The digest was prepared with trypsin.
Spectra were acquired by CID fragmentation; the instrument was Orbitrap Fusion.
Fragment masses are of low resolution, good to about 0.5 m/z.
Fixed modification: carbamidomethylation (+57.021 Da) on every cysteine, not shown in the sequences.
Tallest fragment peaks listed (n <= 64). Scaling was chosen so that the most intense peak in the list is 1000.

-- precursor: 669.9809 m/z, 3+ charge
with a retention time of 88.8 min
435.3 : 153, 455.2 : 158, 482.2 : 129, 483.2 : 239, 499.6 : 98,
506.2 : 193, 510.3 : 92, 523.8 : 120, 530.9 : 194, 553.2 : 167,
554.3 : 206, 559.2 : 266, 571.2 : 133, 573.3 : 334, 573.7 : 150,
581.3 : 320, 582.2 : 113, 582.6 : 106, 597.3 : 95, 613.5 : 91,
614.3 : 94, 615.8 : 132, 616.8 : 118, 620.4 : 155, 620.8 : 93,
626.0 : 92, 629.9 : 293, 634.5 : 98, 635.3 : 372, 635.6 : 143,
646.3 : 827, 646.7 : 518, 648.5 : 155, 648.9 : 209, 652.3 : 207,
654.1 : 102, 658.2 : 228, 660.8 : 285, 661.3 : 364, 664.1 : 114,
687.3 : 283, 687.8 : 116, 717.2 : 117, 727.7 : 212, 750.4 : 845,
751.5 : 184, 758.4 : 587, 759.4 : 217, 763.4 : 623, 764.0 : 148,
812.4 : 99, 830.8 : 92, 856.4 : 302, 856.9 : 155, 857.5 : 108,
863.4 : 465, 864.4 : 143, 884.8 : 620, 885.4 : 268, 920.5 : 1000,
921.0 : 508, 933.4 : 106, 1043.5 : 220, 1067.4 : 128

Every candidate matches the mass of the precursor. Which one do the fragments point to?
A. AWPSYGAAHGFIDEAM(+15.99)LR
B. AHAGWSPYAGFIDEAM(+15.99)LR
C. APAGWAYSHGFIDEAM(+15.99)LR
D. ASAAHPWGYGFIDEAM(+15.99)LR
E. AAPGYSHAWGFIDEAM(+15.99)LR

C, that is, APAGWAYSHGFIDEAM(+15.99)LR. Matched b and y ion counts: 11 for A, 11 for B, 19 for C, 12 for D and 14 for E.

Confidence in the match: 99%
Fragment matches: y3 at 435.3; y4 at 506.2; y5 at 635.3; y6 at 750.4; y7 at 863.4; y9 at 1067.4; y11++ at 646.3; y13++ at 763.4; y14++ at 856.4; y15++ at 884.8; y16++ at 920.5; b5 at 483.2; b6 at 554.3; b7 at 717.2; b10++ at 499.6; b11++ at 573.3; b12++ at 629.9; b13++ at 687.3; prec-H2O+++ at 664.1; y6 isotope at 751.5; y7 isotope at 864.4